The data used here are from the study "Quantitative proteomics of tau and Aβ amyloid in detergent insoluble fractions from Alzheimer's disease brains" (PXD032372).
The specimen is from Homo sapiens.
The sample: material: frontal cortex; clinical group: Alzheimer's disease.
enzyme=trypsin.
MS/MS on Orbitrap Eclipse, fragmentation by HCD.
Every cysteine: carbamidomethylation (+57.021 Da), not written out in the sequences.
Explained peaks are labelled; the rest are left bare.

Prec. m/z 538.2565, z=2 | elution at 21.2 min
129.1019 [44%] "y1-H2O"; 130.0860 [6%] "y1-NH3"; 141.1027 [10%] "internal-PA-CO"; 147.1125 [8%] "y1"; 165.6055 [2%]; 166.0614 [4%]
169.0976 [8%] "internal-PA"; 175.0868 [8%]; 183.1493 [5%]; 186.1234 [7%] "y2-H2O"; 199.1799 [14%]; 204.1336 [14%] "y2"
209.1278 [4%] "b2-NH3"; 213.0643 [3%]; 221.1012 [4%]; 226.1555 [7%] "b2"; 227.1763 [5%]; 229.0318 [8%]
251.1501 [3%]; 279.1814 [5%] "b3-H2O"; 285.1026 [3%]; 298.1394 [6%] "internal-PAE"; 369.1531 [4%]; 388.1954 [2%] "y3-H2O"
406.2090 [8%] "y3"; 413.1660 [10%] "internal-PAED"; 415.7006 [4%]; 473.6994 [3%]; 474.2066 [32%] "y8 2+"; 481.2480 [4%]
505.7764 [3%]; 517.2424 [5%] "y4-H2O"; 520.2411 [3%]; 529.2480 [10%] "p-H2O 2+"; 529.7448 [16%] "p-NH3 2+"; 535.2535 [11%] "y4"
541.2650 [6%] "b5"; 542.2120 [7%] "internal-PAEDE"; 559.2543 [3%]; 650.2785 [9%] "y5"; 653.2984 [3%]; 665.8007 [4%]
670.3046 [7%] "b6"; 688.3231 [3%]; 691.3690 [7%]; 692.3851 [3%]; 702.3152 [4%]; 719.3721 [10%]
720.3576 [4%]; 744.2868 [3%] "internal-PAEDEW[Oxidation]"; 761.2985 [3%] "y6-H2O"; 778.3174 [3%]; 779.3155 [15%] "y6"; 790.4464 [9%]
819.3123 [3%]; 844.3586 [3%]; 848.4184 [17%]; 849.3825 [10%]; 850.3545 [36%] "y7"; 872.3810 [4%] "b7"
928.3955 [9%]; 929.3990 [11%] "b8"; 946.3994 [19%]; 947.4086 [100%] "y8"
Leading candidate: KPAEDEW[Oxidation]GK (strong)
PTMs: oxidation on W7
Theoretical neutral mass: 1074.4982 Da
Share of listed intensity explained: 68%
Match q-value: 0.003
Observed mass: 1074.498 Da
Stretches of unproven order: none